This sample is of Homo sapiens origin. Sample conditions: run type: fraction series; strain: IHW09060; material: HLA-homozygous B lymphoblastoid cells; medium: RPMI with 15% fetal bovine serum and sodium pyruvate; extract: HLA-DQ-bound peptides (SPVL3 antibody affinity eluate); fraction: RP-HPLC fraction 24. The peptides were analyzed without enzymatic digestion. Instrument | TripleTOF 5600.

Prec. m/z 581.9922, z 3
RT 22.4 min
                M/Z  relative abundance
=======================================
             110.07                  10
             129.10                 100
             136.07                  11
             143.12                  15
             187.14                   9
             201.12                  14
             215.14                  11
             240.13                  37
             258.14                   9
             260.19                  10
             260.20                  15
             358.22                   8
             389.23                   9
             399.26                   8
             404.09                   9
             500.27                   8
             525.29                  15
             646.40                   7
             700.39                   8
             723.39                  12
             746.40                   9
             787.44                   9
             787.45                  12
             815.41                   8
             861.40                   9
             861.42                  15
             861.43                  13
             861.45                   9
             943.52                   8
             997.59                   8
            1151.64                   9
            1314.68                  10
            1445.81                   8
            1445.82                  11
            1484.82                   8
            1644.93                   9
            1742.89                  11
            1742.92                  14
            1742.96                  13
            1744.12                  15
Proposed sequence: VAKLEKTIDDLEEKL, probability 99%
Error: -6.8 ppm; Matched intensity: 27%; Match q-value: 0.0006; Protein match: Tropomyosin alpha-4 chain (TPM4, P67936); Organism: Homo sapiens; Neutral mass: 1742.955 Da
Assignments:
| m/z | ion |
|---|---|
| 260.20 | y2 |
| 389.23 | y3 |
| 746.40 | y6 |
| 861.42 | y7 |
| 1445.81 | y12 |
| 723.39 | y12^2 |
| 787.44 | y13^2 |
| 525.29 | y13^3 |
| 1644.93 | y14 |
| 1484.82 | b13 |
| 500.27 | y4-18 |
| 1314.68 | y11-18 |
| 143.12 | a2 |